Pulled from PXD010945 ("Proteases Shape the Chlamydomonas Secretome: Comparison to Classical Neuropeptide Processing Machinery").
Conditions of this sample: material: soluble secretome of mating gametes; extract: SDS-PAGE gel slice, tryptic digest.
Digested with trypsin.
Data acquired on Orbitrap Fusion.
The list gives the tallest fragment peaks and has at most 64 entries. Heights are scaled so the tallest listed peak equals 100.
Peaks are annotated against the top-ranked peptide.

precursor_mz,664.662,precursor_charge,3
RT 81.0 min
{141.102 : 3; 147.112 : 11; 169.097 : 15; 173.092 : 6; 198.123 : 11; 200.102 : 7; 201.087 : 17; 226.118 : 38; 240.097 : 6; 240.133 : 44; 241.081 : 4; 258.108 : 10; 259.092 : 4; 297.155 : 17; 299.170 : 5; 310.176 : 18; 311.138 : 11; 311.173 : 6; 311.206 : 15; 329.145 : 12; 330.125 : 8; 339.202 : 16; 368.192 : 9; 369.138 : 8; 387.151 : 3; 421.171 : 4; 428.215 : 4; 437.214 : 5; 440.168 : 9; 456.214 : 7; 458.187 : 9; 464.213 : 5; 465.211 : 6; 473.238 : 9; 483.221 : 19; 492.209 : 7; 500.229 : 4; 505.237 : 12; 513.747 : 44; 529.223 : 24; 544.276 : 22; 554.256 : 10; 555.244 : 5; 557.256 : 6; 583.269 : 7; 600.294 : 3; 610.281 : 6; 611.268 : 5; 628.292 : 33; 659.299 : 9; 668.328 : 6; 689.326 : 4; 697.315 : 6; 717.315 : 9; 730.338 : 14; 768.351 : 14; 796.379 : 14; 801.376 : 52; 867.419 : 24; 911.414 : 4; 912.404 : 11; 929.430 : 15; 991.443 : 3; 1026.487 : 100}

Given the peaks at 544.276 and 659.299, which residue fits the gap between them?
Between the peaks lies a gap of 115.023, matching aspartate (D), for which the residue mass is 115.027.

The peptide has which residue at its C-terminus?
Lysine, symbol K.

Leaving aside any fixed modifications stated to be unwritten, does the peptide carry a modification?
No.

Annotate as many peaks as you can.
y1 +K = 147.112, y2 +Y = 310.176, y3 +Y = 473.238, y4 +A = 544.276, y5 +D = 659.299, y6 +A = 730.338, y7 +A = 801.376, y8 +Q = 929.430, y9 +P = 1026.487, y9 2+ = 513.747, b2 +AE = 201.087, b3 +E = 330.125, b4 +Q = 458.187, b5 +A = 529.223, b6 +V = 628.292, b8 +PA = 796.379, b9 +A = 867.419, y3-NH3 = 456.214, y8-NH3 = 912.404, y9-NH3 2+ = 505.237, b6-H2O = 610.281, b6-NH3 = 611.268, a2 = 173.092, a6 = 600.294, internal PA-CO = 141.102, internal PA = 169.097, internal PQ-CO = 198.123, internal QA = 200.102, internal PQ = 226.118, internal EQ-H2O = 240.097, internal PAA = 240.133, internal EE-H2O = 241.081, internal EQ = 258.108, internal EE = 259.092, internal PQA = 297.155, internal QAV = 299.170, internal EQA = 329.145, internal AVPA = 339.202, internal PQAA = 368.192, internal EEQ-H2O = 369.138, internal EEQ = 387.151, internal ADAY = 421.171, internal EQAV = 428.215, internal PQAAD = 483.221, internal PQAADA = 554.256

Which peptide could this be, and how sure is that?
AEEQAVPAAVPQAADAYYK (99%)

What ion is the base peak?
m/z 1026.487 = y9; the last 9 residues (PQAADAYYK), charge 1+.